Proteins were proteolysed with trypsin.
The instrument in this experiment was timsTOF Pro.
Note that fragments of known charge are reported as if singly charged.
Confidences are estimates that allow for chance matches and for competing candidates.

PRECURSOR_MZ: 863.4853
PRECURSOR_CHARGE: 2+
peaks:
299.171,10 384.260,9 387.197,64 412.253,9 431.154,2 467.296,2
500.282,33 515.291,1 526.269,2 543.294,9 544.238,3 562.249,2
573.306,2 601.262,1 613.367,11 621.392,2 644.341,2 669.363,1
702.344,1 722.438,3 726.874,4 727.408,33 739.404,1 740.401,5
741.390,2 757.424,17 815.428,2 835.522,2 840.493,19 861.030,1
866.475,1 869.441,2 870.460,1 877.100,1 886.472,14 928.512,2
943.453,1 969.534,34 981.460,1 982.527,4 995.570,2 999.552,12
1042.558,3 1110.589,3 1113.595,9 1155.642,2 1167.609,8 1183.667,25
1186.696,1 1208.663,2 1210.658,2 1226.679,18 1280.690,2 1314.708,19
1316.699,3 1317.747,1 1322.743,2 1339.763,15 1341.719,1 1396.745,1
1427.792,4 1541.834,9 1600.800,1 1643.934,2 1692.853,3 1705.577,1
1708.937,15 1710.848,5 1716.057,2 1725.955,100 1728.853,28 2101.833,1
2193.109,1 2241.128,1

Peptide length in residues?
14 residues.

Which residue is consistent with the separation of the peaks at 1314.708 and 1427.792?
The residue matching the gap of 113.084 is leucine or isoleucine (L/I), residue mass 113.084.

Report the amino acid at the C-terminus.
R = arginine.

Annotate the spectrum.
299.171 (b3), 384.260 (a4), 387.197 (y3), 412.253 (b4), 500.282 (y4), 526.269 (b5-NH3), 543.294 (b5), 573.306 (internal NIMK(hib)), 613.367 (y5), 727.408 (y6), 740.401 (b6-NH3), 757.424 (b6), 840.493 (y7), 869.441 (b7-NH3), 886.472 (b7), 969.534 (y8), 982.527 (b8-NH3), 999.552 (b8), 1113.595 (b9), 1183.667 (y9), 1208.663 (b10-H2O), 1226.679 (b10), 1314.708 (y10), 1322.743 (b11-NH3), 1339.763 (b11), 1427.792 (y11), 1541.834 (y12), 1725.955 (parent)

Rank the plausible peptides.
LANIMK(hib)EINLLPDR
Est. probability: 90%

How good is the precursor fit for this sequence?
Since the calculated m/z is 863.4820, the error works out to +3.8 ppm.

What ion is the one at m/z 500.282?
The peak at m/z 500.282 belongs to y4, i.e. the last 4 residues (LPDR), charge 1+.